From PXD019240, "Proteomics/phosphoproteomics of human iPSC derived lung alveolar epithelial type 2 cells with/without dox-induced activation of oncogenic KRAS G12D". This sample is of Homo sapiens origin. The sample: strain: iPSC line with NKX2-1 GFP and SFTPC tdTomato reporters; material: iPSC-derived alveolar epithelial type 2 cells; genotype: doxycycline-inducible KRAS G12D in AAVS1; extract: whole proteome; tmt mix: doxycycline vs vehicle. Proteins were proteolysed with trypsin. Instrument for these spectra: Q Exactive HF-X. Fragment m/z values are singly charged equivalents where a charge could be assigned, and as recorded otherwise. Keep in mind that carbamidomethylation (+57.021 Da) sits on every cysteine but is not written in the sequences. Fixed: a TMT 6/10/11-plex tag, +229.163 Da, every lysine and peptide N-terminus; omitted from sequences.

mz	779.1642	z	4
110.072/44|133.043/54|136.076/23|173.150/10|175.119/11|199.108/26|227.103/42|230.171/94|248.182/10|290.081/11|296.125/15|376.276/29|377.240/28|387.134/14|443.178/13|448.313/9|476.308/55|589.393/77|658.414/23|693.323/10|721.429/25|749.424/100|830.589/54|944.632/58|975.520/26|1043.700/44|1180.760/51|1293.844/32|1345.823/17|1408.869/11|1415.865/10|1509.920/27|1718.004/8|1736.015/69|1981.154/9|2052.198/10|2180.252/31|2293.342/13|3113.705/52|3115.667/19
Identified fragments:
376.276 y1
830.589 y3
944.632 y4
1043.700 y5
1180.760 y6
1293.844 y7
1408.869 y8
1509.920 y9
1736.015 y11
377.240 b1
476.308 b2
589.393 b3
749.424 b4
975.520 b6
1718.004 y11-H2O
448.313 a2
721.429 a4
199.108 int. PE-CO
227.103 int. PE
290.081 int. EC
387.134 int. CPE
443.178 int. PETD
693.323 int. PETDLH
110.072 imm(H)
133.043 imm(C(cam))
230.171 intact tag
Shortlist:
1. FVLCPECENPETDLHVNPKK (almost certain, 99%)
Modifications: only the fixed ones | Formula: C129[13C]12H224N31[15N]3O40S2 | Bond coverage: 14 of 19 | Protein match: Eukaryotic translation initiation factor 5 (EIF5, P55010) | Organism: Homo sapiens | Precursor neutral mass: 3112.628 Da